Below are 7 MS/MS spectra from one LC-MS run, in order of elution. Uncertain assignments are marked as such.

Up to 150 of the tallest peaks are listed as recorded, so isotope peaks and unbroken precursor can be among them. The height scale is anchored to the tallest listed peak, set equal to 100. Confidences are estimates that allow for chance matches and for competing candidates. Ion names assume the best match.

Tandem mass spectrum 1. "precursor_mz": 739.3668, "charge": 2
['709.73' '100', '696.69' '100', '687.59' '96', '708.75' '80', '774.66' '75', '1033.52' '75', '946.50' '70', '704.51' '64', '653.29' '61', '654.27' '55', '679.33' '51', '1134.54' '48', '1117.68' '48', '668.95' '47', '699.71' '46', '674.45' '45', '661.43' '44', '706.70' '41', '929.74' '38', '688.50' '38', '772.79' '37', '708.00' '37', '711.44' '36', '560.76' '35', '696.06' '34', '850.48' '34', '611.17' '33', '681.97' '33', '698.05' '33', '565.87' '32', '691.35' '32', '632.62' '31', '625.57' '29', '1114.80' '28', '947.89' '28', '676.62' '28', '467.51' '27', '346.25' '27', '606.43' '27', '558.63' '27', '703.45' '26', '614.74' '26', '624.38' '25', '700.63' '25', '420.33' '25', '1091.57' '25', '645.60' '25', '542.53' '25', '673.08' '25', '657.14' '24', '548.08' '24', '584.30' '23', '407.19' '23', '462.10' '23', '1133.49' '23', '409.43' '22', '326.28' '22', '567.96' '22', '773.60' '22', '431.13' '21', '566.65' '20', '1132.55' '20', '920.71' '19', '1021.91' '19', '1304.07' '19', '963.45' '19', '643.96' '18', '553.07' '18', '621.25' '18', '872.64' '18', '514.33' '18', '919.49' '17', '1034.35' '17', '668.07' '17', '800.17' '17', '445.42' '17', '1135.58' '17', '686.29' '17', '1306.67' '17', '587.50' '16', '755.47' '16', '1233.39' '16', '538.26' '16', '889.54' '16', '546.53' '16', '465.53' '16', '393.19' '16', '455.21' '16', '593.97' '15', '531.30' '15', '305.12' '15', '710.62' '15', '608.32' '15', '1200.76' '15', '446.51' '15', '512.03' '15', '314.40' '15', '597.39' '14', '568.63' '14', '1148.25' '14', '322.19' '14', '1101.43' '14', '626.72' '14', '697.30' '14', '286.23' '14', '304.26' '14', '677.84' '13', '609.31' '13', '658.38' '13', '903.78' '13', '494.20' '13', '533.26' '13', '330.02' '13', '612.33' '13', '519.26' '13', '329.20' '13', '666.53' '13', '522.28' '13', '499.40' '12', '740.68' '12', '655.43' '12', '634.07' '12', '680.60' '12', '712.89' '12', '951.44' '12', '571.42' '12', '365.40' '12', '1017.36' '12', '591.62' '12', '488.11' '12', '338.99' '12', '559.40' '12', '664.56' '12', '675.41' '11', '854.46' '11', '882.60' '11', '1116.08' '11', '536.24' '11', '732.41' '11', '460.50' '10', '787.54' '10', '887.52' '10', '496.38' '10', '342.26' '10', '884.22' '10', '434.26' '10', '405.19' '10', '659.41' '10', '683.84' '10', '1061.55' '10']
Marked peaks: y2 346.25, y6 687.59, y7 774.66, y8 889.54, y9 946.50, y10 1033.52, y11 1134.54, y12++ 632.62, b7 704.51, b10 919.49, b12 1132.55, b3-H2O 326.28, b5-H2O 514.33, b6-H2O 571.42, y3 or b4 445.42, y6 isotope 688.50, y10 isotope 1034.35, y11 isotope 1135.58
Putative peptide: LTETSGDSGANVK(+43.01)R
Estimated confidence: good
Calculated mass: 1476.7168 Da
Bonds covered: 9 of 13
Neutral mass: 1476.719 Da

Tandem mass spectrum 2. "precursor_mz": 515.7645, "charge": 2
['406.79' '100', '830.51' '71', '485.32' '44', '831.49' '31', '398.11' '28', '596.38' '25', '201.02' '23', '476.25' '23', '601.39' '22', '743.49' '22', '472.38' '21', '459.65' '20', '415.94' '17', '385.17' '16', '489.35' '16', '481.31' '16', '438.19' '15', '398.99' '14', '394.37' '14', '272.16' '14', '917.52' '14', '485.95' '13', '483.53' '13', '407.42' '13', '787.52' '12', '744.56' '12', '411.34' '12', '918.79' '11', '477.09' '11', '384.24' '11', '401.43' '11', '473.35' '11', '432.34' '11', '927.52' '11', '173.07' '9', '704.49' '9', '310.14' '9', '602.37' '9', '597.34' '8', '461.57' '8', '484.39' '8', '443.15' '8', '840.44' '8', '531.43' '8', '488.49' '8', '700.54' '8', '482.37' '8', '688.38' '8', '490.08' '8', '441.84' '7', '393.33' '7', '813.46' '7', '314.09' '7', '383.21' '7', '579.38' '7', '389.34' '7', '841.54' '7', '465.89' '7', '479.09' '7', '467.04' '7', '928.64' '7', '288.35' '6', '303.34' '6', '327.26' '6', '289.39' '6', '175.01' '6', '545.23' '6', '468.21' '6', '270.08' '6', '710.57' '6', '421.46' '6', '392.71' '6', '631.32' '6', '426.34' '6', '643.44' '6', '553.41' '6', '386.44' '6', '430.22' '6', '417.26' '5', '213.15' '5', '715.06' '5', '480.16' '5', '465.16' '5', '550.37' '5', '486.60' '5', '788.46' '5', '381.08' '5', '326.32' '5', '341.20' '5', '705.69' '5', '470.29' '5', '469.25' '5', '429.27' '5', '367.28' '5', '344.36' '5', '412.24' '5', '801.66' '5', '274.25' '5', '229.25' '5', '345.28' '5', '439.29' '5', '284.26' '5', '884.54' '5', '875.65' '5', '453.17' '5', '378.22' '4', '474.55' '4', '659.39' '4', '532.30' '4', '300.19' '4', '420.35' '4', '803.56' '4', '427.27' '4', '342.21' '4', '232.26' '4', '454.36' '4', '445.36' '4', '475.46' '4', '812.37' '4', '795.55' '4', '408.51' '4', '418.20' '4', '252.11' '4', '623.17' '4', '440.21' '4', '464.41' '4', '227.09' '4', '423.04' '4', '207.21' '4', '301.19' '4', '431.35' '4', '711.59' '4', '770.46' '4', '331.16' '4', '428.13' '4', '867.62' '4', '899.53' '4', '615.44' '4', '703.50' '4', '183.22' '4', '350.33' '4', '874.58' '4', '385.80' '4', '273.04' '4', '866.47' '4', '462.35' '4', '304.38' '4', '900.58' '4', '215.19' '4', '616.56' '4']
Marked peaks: y2 310.14, y3 481.31, y4 596.38, y5 743.49, y6 830.51, y6++ 415.94, y7 917.52, b5 550.37, b7 884.54, y6-H2O++ 406.79, y7-H2O 899.53, b2-H2O 183.22, b4-H2O 417.26, b6-NH3 704.49, b7-H2O 866.47, y4 isotope 597.34, b6-NH3 isotope 705.69, y5 isotope 744.56, y6 isotope 831.49
Putative peptide: LSSFDK(+43.01)YK
Estimated confidence: good
Calculated mass: 1029.5131 Da
Bonds covered: 7 of 7
Neutral mass: 1029.514 Da

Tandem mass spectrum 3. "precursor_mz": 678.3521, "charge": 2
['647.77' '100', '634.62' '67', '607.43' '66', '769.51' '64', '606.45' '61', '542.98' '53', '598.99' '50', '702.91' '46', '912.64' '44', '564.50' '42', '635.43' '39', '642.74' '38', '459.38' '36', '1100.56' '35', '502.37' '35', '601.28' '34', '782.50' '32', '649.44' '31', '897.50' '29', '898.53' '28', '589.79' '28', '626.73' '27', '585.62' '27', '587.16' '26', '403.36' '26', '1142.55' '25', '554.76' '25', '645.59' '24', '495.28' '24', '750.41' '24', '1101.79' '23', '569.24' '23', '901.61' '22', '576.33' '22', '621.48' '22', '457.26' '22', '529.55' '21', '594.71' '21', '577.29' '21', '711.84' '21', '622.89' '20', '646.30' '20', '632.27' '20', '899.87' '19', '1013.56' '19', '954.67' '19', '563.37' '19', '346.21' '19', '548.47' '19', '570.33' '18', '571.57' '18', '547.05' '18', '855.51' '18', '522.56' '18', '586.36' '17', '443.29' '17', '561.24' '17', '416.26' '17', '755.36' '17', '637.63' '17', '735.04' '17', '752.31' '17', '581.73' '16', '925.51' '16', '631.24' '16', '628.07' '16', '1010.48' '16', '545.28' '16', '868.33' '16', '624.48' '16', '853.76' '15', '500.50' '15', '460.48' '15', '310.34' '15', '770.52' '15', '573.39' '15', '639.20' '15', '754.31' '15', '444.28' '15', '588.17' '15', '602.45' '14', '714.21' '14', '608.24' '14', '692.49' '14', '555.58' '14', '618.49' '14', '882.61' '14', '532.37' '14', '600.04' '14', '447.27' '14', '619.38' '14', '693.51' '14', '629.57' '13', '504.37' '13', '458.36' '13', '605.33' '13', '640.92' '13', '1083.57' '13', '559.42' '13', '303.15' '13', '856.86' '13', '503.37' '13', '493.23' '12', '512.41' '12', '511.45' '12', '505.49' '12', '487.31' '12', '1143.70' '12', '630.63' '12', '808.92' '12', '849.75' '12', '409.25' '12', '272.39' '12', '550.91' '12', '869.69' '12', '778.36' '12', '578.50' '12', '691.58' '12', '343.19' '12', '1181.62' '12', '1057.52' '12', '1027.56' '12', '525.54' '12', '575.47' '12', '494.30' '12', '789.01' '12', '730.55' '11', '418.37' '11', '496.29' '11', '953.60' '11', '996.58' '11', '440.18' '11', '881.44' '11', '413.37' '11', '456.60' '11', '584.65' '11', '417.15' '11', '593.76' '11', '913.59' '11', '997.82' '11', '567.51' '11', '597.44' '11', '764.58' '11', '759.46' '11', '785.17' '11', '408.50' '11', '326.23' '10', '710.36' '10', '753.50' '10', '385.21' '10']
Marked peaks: y2 346.21, y3 459.38, y4 606.45, y5 769.51, y6 898.53, y7 1013.56, y8 1100.56, y9++ 607.43, b4 343.19, b7 750.41, b8 897.50, b9 1010.48, b10 1181.62, y3 isotope 460.48, y5 isotope 770.52
Putative peptide: AALSDEYFIK(+43.01)R
Estimated confidence: good
Calculated mass: 1354.6881 Da
Bonds covered: 9 of 10
Neutral mass: 1354.690 Da

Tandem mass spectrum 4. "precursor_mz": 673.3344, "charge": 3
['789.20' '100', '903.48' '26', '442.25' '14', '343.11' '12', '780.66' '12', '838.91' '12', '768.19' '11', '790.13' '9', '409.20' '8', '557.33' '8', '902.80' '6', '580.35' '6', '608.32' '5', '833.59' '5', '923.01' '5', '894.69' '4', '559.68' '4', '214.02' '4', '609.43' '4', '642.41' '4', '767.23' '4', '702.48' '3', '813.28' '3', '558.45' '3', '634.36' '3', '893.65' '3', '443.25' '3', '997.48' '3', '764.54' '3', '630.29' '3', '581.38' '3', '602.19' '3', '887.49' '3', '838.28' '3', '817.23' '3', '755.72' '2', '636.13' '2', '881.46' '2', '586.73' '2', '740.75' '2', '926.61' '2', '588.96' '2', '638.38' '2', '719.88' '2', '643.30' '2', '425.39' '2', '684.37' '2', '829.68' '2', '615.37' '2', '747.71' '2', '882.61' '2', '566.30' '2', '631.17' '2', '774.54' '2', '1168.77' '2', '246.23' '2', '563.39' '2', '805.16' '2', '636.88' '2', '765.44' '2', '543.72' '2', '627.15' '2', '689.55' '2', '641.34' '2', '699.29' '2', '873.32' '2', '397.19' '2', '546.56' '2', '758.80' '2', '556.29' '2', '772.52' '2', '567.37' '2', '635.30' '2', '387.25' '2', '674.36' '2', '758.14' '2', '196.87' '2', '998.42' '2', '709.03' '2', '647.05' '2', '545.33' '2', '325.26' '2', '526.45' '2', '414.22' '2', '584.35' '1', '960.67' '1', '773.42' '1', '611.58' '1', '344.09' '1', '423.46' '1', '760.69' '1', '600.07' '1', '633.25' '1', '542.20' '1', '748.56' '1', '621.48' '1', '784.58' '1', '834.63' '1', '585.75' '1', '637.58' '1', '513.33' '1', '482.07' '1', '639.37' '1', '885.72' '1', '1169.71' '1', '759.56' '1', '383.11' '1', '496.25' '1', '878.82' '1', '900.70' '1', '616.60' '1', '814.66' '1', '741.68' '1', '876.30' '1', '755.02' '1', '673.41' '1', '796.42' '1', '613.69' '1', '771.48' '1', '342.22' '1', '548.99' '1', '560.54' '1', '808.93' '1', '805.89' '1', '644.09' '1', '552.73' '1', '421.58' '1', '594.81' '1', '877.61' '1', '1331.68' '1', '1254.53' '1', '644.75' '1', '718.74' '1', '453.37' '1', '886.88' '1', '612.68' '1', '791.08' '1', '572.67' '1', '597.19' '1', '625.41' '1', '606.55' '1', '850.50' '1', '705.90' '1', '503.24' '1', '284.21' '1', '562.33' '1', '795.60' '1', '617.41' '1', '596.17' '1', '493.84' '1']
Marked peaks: y3 409.20, y4 580.35, y6 764.54, y15++ 789.20, y16++ 838.91, b2 214.02, b3 343.11, b4 442.25, b14++ 684.37, b15++ 719.88, y5-NH3 634.36, b4 isotope 443.25, y4 isotope 581.38, y5-NH3 isotope 635.30
Putative peptide: NVEVPGGGTNAEELAK(+43.01)YAR
Estimated confidence: good
Calculated mass: 2016.9865 Da
Bonds covered: 7 of 18
Neutral mass: 2016.981 Da

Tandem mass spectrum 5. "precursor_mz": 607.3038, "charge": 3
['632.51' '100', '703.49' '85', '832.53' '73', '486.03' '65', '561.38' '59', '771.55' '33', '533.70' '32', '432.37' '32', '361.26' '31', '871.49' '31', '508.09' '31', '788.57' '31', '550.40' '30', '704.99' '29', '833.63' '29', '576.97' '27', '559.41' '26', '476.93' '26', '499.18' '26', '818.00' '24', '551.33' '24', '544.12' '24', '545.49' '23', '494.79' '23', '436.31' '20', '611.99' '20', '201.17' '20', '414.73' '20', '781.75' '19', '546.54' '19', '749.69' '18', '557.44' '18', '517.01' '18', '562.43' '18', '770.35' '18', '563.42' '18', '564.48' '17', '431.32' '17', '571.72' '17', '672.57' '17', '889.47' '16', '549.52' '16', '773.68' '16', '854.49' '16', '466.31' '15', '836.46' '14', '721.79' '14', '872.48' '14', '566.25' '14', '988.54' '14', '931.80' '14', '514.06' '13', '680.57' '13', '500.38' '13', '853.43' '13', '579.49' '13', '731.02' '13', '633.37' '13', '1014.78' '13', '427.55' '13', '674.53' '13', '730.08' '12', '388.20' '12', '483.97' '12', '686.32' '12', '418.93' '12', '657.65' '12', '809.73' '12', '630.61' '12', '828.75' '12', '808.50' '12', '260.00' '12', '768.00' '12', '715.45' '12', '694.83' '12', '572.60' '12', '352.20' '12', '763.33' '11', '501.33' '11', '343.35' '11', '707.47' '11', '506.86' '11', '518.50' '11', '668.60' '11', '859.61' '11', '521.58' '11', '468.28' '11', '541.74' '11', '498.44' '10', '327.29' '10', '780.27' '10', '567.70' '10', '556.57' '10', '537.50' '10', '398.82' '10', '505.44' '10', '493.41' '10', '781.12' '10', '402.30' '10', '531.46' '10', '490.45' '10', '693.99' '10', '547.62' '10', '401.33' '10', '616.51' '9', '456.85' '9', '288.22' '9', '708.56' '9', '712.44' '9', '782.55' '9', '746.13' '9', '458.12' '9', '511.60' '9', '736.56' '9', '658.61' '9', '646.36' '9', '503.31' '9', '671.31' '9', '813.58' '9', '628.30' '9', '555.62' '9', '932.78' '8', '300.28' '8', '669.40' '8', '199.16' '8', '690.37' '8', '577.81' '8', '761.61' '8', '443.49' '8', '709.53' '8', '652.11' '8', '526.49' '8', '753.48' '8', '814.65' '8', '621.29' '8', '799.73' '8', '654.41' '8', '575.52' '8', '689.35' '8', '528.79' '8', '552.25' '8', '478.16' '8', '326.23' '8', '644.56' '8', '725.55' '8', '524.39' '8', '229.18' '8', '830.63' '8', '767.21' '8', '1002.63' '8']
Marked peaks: y3 361.26, y4 432.37, y5 561.38, y6 632.51, y7 703.49, y8 832.53, y9++ 466.31, y10++ 517.01, y12++ 652.11, y14++ 767.21, b3 288.22, b6 689.35, b8 889.47, b9 988.54, b9++ 494.79, b10++ 559.41, b12++ 630.61, b6-H2O 671.31, b8-H2O 871.49, b9-H2O++ 486.03, b10-H2O++ 550.40, b12-H2O++ 621.29, y5 isotope 562.43, y6 isotope 633.37, y8 isotope 833.63, b8-H2O isotope 872.48
Putative peptide: DATDDK(+43.01)VTVEAAEATLK
Estimated confidence: good
Calculated mass: 1818.8847 Da
Bonds covered: 11 of 16
Neutral mass: 1818.890 Da

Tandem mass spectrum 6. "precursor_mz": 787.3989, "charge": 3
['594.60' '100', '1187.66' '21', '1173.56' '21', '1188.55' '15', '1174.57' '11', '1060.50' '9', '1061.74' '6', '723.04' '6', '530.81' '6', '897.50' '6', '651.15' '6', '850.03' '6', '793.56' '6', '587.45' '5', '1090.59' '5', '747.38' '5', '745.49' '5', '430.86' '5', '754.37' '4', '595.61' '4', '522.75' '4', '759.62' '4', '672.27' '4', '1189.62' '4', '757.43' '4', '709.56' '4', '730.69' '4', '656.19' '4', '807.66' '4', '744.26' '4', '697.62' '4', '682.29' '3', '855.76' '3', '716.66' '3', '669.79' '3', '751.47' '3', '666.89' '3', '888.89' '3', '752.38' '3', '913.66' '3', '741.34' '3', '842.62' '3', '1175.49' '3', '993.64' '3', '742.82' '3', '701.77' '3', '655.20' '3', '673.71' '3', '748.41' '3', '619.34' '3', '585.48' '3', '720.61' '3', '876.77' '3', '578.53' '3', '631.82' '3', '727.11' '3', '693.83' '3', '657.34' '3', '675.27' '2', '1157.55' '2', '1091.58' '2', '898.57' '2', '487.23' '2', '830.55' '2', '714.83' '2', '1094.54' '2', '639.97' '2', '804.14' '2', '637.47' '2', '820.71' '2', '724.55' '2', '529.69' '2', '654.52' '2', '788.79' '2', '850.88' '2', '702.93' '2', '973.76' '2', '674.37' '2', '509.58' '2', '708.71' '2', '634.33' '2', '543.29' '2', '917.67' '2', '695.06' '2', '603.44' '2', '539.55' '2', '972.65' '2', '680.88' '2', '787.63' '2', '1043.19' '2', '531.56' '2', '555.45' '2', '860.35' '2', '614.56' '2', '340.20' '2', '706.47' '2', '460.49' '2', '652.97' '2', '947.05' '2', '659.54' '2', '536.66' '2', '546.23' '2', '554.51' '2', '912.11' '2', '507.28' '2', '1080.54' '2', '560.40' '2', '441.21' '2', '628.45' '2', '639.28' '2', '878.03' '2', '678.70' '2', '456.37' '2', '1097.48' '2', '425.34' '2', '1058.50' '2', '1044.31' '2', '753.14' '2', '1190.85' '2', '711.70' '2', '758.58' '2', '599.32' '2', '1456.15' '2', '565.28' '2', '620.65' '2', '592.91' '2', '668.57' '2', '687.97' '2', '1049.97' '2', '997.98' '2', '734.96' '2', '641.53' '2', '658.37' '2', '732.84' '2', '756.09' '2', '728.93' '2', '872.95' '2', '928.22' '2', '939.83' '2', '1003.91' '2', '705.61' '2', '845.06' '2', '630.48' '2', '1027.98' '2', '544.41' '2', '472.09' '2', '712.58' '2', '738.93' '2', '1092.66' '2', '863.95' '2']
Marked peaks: y6 634.33, y7 747.38, y9 993.64, y10 1090.59, y11 1187.66, y11++ 594.60, b8 897.50, b9 1060.50, b10 1173.56, y7 isotope 748.41, b8 isotope 898.57, y10 isotope 1091.58, b10 isotope 1174.57, y11 isotope 1188.55
Putative peptide: AEPK(+43.01)ANDQYLPPFVIVDESGK
Estimated confidence: tentative
Alternatives: (+43.01)-AEPKANDQYLPPFVIVDESGK (speculative)
Too few site-determining ions to place the modification firmly.
Neutral mass: 2359.175 Da

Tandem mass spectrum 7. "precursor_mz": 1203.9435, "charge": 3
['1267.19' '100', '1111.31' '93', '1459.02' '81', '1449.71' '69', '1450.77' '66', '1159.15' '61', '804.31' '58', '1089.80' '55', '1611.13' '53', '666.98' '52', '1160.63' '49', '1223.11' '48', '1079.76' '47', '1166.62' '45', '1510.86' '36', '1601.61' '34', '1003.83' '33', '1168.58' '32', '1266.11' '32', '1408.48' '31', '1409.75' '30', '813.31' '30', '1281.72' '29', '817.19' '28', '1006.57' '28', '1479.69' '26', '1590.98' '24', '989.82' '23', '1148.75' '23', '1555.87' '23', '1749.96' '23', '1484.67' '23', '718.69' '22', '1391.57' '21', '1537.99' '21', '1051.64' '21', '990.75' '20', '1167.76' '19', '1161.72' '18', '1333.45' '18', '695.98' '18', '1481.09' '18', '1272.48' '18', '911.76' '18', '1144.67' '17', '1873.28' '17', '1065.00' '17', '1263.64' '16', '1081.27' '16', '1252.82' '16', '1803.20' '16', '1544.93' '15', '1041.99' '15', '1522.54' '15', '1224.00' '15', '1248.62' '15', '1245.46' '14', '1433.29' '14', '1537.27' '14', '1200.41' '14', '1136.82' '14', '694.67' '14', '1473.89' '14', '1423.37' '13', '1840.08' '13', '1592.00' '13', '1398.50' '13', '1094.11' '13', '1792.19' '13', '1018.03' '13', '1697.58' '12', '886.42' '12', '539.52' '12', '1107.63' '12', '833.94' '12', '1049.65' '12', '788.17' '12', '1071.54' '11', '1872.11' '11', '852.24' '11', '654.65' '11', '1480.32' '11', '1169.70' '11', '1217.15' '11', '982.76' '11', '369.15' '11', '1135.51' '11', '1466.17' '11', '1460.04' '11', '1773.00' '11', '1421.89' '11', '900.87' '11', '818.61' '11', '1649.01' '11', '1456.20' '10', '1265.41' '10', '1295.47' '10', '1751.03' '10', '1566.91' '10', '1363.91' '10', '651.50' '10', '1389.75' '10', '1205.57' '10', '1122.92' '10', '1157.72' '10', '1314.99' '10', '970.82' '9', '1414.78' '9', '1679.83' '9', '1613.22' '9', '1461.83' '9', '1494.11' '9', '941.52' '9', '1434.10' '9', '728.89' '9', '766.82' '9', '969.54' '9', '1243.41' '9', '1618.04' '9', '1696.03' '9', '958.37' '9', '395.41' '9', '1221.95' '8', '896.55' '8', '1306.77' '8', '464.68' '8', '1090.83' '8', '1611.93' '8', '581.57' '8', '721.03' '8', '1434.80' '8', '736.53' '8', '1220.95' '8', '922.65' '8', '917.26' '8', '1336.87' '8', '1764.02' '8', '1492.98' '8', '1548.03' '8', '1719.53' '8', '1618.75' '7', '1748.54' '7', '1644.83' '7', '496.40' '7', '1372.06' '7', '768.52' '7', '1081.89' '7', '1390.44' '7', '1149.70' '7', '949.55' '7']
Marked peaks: y9 1079.76, y10 1166.62, y13 1408.48, y27++ 1409.75, y29++ 1522.54, y33++ 1748.54, b9 1006.57, b10 1107.63, b13++ 666.98, b17 1773.00, b18++ 922.65, b19++ 958.37, b24++ 1223.11, b25++ 1266.11, b26++ 1314.99, y11-NH3 1263.64, b11-H2O 1160.63, b31-H2O++ 1601.61, y20++ or b10-H2O 1089.80, b11-H2O isotope 1161.72, y10 isotope 1167.76
Putative peptide: (+43.01)-APEILKPDVTAPGVDILAAWTGANSPSELDFDTR
Estimated confidence: speculative
Alternatives: APEILK(+43.01)PDVTAPGVDILAAWTGANSPSELDFDTR (speculative)
Too few site-determining ions to place the modification firmly.
Neutral mass: 3608.809 Da

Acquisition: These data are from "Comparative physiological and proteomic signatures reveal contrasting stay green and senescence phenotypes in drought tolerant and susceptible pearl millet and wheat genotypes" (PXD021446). The study's record names Triticum aestivum and [Pennisetum] glaucum subsp. monodii. Sample details: extract: total protein, SDS-PAGE pre-fractionated, in-gel tryptic digest. Protein digestion was performed with trypsin. Fragment spectra were generated by CID and measured on LTQ Orbitrap Elite. Expect fragment mass errors of up to 0.5 m/z.